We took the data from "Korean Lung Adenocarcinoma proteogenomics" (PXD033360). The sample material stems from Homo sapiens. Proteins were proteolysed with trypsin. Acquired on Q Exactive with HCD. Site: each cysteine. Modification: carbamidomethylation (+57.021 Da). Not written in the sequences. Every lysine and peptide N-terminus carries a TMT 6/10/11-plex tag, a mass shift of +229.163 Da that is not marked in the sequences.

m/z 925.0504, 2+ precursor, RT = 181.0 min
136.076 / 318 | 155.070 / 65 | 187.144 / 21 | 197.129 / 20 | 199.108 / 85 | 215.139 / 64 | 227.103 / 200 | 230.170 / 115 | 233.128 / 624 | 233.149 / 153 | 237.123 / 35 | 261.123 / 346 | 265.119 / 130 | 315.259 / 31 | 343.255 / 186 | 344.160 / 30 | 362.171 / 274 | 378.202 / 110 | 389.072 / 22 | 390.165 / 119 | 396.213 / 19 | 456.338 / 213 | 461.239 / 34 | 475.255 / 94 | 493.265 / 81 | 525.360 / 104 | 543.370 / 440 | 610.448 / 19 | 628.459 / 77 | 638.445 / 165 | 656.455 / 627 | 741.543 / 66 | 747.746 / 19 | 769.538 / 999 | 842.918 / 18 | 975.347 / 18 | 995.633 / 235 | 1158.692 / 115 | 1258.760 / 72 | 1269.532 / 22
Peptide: LLSLLPEYVVPYTI 0.99
Mods: only the fixed ones | Chemical formula: C88[13C]4H146N15[15N]O23 | Theoretical neutral mass: 1848.0851 Da | Explained intensity: 96% | Backbone bonds with an ion: 10 of 13 | From protein: Sister chromatid cohesion protein PDS5 homolog B (PDS5B, Q9NTI5) | Residues: 983-996 | Specificity: one end was not made by the enzyme
Labelled peaks: Imm-Y at 136.08, int VP at 197.13, int PE-CO at 199.11, y2-H2O at 215.14, int PE at 227.10, intact tag at 230.17, int PY-CO at 233.13, y2 at 233.15, int YT-CO at 237.12, int PY at 261.12, int YT at 265.12, a1 at 315.26, b1 at 343.26, int PYT-H2O at 344.16, int PYT at 362.17, y3-H2O at 378.20, int PEY at 390.17, y3 at 396.21, b2 at 456.34, int VPYT at 461.24, y4-H2O at 475.26, y4 at 493.27, b3-H2O at 525.36, b3 at 543.37, a4 at 628.46, b4-H2O at 638.45, b4 at 656.46, a5 at 741.54, b5 at 769.54, b7 at 995.63, b8 at 1158.69